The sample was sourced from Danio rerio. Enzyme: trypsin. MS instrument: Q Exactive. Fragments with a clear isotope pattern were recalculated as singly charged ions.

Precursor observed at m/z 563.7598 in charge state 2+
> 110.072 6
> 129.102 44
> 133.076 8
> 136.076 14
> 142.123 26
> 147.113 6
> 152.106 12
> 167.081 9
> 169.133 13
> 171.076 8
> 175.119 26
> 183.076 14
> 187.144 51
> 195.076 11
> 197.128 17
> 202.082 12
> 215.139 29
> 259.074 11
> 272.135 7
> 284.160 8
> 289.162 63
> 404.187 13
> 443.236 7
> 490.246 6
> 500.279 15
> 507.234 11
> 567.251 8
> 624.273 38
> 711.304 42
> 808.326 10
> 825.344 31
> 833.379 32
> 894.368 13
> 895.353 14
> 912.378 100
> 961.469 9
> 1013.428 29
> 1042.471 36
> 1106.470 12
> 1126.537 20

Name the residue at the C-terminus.
Arginine, i.e. R.

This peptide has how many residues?
Number of residues: 10.

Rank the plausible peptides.
LTSNSGYDNR (prob. 99%)

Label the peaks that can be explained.
912.378 is y(8), 289.162 is y(2), 187.144 is a(2), 711.304 is y(6), 624.273 is y(5), 825.344 is y(7), 1013.428 is y(9), 215.139 is b(2), 175.119 is y(1), 197.128 is b(2)-H2O, 895.353 is y(8)-NH3, 136.076 is immonium Y, 894.368 is y(8)-H2O, 404.187 is y(3), 202.082 is int. SN, 808.326 is y(7)-NH3, 284.160 is b(3)-H2O, 567.251 is y(4), 272.135 is y(2)-NH3